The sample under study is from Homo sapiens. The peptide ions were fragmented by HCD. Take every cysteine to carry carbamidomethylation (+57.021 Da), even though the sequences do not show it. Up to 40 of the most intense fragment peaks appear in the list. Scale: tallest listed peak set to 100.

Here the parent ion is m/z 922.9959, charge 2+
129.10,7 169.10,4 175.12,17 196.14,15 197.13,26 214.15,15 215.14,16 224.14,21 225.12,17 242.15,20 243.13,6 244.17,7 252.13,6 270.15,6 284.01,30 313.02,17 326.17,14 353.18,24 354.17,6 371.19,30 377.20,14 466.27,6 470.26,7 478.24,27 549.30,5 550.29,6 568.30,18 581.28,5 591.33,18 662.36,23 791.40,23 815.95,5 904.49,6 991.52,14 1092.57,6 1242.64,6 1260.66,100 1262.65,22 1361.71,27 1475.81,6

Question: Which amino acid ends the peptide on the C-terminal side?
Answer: Arginine, written R.

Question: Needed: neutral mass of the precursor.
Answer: Taking the proton mass 1.00728 off the m/z and then multiplying by 2 gives 1843.977 Da.

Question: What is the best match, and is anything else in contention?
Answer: QLEITPATSLEALTMAR (0.99)

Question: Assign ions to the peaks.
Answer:
internal-PA: 169.10
y1: 175.12
internal-IT-H2O: 197.13
a2: 214.15
internal-IT: 215.14
b2-H2O: 224.14
b2-NH3: 225.12
b2: 242.15
internal-LE: 243.13
internal-TPA-H2O: 252.13
internal-TPA: 270.15
b3-H2O: 353.18
b3-NH3: 354.17
b3: 371.19
y3: 377.20
b4-H2O: 466.27
internal-PATSL: 470.26
y4: 478.24
b5-NH3: 568.30
y5: 591.33
y6: 662.36
y7: 791.40
y8: 904.49
y9: 991.52
y10: 1092.57
y12-H2O: 1242.64
y12: 1260.66
y13: 1361.71

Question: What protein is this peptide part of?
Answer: Ribokinase (RBKS, Q9H477), residues 152 to 168.